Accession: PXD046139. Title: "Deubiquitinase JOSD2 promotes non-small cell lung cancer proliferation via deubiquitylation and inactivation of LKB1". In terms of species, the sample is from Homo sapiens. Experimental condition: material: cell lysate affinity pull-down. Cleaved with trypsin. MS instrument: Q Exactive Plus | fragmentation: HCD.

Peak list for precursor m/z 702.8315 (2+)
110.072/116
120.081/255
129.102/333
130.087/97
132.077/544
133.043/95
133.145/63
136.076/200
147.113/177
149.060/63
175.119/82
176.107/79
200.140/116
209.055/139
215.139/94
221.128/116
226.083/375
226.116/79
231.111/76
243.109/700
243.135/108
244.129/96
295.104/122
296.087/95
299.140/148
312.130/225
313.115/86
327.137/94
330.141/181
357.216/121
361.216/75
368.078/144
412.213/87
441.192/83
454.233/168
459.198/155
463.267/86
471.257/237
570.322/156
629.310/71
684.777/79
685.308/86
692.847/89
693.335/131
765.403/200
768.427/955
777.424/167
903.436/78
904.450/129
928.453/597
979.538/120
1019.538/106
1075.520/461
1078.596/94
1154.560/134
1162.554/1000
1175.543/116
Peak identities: y1 = 147.113; y2 = 244.129; y3 = 357.216; y4 = 471.257; y5 = 570.322; y7 = 768.427; y8 = 928.453; y9 = 1075.520; y10 = 1162.554; b2 = 243.109; b3 = 330.141; y1-H2O = 129.102; y1-NH3 = 130.087; y2-H2O = 226.116; y4-NH3 = 454.233; b2-NH3 = 226.083; b3-H2O = 312.130; b3-NH3 = 313.115; b4-H2O = 459.198; imm F = 120.081; imm C(cam) = 133.043
Rank 1: NQSFC(+57.02)PTVNLD(-18.01)K (highly likely)
Mods: carbamidomethylation on C5 and dehydration on D11
Chemical formula: C60H93N17O20S
Theoretical neutral mass: 1403.6503 Da
Mass error: -1.4 ppm
Intensity explained: 60%
From protein: Large ribosomal subunit protein uL15 (RPL27A, P46776)
Location: 66-77
Stretches of unproven order: N1-Q2, P6-T7